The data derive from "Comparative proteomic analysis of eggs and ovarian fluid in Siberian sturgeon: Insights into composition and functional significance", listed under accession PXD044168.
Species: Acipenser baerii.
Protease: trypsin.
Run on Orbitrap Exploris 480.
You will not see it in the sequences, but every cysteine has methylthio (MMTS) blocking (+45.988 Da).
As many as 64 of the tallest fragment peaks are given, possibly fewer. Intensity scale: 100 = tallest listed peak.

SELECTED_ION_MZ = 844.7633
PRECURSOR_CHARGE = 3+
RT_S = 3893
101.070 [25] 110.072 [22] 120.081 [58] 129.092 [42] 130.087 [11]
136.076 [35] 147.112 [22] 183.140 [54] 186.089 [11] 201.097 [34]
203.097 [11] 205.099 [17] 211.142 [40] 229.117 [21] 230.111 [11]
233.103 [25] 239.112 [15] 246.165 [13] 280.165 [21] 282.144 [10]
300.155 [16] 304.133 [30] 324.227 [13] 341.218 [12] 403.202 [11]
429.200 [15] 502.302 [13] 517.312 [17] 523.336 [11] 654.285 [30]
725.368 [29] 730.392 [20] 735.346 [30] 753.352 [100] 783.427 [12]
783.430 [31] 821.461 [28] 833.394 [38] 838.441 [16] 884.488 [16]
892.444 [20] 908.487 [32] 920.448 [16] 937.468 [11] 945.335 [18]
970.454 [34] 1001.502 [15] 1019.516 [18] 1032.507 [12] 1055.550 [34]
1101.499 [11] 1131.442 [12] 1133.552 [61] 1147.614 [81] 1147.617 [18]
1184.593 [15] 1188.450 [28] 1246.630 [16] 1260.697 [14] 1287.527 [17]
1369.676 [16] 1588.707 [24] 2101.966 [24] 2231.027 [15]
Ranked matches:
1. THTQDAVPLSLGQEFSGYVQQVK [0.90]
Intensity explained: 32%; Backbone bonds with an ion: 10 of 22; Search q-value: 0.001; Observed mass: 2531.268 Da; Stretches of unproven order: T1-H2, T3-A6, P8-L11, G12-Q13, G17-V19, Q20-V22
Identified fragments:
| m/z | ion |
|---|---|
| 147.112 | y1 |
| 502.302 | y4 |
| 821.461 | y7 |
| 908.487 | y8 |
| 1055.550 | y9 |
| 1184.593 | y10 |
| 1369.676 | y12 |
| 239.112 | b2 |
| 654.285 | b6 |
| 753.352 | b7 |
| 130.087 | y1-NH3 |
| 735.346 | b7-H2O |
| 1032.507 | b10-H2O |
| 101.070 | imm. Q |
| 110.072 | imm. H |
| 120.081 | imm. F |
| 136.076 | imm. Y |